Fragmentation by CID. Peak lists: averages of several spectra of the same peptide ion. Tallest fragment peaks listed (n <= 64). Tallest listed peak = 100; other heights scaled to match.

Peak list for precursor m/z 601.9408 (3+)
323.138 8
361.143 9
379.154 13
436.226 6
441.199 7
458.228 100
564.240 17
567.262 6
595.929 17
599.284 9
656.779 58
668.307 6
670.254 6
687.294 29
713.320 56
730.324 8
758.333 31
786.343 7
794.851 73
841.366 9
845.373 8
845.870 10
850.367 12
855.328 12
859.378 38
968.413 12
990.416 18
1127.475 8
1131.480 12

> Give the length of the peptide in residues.
17 residues long.

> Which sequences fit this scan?
NTYLGQHMTAGGDPGER
How sure: 99%

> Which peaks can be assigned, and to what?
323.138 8 int GQH
361.143 9 b3-H2O
379.154 13 b3
436.226 6 int LGQH
441.199 7 y4-NH3
458.228 100 y4
564.240 17 y11(2+)
567.262 6 none
595.929 17 prec-H2O(3+)
599.284 9 none
656.779 58 y13(2+)
668.307 6 none
670.254 6 none
687.294 29 y7
713.320 56 y14(2+)
730.324 8 none
758.333 31 y8
786.343 7 y15-NH3(2+)
794.851 73 y15(2+)
841.366 9 y9-H2O
845.373 8 y16(2+)
845.870 10 y16(2+)+i
850.367 12 none
855.328 12 none
859.378 38 y9
968.413 12 none
990.416 18 y10
1127.475 8 y11
1131.480 12 none

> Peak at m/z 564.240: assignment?
The m/z 564.240 peak is y11(2+), meaning the last 11 residues (HMTAGGDPGER), charge 2+.

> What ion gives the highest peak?
m/z 458.228 is assigned as y4, that is, the last 4 residues (PGER), charge 1+.

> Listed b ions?
b3.